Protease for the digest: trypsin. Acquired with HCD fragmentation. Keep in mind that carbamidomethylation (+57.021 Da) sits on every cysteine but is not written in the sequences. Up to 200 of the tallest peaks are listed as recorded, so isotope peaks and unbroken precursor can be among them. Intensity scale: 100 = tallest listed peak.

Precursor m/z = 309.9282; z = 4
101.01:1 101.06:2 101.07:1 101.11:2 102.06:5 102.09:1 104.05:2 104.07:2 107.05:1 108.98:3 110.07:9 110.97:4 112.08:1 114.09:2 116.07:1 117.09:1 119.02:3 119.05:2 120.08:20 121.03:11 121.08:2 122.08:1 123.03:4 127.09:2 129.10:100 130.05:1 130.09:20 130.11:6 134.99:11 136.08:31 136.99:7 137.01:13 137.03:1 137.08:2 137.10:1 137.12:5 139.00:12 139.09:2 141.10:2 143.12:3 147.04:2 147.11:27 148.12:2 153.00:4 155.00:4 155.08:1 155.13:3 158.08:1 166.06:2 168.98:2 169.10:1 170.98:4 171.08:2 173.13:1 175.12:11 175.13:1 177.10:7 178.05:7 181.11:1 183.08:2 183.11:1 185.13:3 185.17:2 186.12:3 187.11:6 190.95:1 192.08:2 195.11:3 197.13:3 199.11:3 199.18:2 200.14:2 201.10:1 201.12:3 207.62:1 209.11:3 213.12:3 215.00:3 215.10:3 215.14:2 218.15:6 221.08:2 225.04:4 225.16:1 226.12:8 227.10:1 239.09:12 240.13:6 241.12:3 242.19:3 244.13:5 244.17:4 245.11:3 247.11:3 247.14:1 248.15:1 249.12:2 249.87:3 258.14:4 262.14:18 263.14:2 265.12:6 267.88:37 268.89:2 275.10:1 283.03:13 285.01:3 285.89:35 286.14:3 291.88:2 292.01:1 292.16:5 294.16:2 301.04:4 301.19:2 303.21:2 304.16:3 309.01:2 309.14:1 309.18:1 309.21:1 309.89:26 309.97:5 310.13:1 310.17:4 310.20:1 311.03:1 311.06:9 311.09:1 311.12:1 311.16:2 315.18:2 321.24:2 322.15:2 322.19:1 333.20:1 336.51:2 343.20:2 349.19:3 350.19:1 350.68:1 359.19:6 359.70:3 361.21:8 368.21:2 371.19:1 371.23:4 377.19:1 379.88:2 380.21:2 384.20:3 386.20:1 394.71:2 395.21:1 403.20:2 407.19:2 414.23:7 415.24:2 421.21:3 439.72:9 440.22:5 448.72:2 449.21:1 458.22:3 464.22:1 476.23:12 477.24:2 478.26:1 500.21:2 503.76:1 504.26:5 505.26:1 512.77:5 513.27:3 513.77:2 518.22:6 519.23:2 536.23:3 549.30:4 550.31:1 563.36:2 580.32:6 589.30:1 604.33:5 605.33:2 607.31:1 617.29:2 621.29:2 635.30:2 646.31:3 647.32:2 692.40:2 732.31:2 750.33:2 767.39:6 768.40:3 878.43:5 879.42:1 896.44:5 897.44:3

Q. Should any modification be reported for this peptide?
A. Negative.

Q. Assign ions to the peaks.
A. 147.11: y1 +K, 262.14: y2 +D, 361.21: y3 +V, 181.11: y3++, 476.23: y4 +D, 604.33: y5 +K, 767.39: y6 +Y, 384.20: y6++, 896.44: y7 +E, 448.72: y7++, 512.77: y8++ +K, 379.88: y9+++ +L, 129.10: y1-H2O, 130.09: y1-NH3, 244.13: y2-H2O, 245.11: y2-NH3, 343.20: y3-H2O, 458.22: y4-H2O, 294.16: y5-NH3++, 878.43: y7-H2O, 439.72: y7-H2O++, 503.76: y8-H2O++, 504.26: y8-NH3++, 185.17: a2, 371.23: int. LKE, 407.19: int. YKD, 536.23: int. EYKD, 549.30: int. KEYK, 101.11: immonium K, 102.06: immonium E, 136.08: immonium Y, 130.11: y1-H2O M+1, 148.12: y1 M+1, 263.14: y2 M+1, 380.21: y9+++ M+1, 440.22: y7-H2O++ M+1, 477.24: y4 M+1, 513.27: y8++ M+1, 513.77: y8++ M+2, 550.31: int. KEYK M+1, 605.33: y5 M+1, 897.44: y7 M+1

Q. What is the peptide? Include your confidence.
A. VLKEYKDVDK (99%)

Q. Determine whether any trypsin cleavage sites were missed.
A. The sequence shows 2: after K3 and K6.

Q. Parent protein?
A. Adenylyl cyclase-associated protein 1 (CAP1, Q01518), residues 168 to 177.

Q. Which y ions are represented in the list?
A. y1, y2, y3, y4, y5, y6, y7, y8 and y9.

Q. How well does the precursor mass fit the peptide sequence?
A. Compared with the calculated m/z (309.9263), the error amounts to +6.1 ppm.